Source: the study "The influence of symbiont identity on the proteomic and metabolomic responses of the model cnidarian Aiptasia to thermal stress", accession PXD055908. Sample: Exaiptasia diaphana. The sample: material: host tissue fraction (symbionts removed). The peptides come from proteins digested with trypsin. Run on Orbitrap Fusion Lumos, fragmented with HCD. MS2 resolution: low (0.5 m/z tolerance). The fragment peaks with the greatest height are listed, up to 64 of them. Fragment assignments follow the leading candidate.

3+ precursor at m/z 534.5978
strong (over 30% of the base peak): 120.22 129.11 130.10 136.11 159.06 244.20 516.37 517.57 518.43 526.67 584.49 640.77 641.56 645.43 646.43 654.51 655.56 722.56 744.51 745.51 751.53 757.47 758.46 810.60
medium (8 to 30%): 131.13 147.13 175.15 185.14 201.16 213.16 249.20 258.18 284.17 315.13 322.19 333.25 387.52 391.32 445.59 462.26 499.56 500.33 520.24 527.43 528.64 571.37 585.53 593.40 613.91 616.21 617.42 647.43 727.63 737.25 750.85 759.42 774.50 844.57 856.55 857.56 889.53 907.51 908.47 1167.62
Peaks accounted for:
Imm-Y	136.11
b2	159.06
y1	175.15
y3-H2O	315.13
b3	322.19
y3	333.25
y8++	445.59
y4	462.26
y9++	526.67
prec-H2O+++	528.64
y10++	584.49
y11++	640.77
y6	646.43
y6 isotope	647.43
y12++	722.56
y13++	750.85
y7	774.50
y8	889.53
y10	1167.62
Peptide: TGYIDYDKLAESAR, confident
Modifications: none
Formula: C70H108N18O25
Calculated monoisotopic mass: 1600.7733 Da
Error: -1.1 ppm
Explained intensity: 34%
Bond coverage: 11 of 13
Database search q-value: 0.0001
Observed mass: 1600.772 Da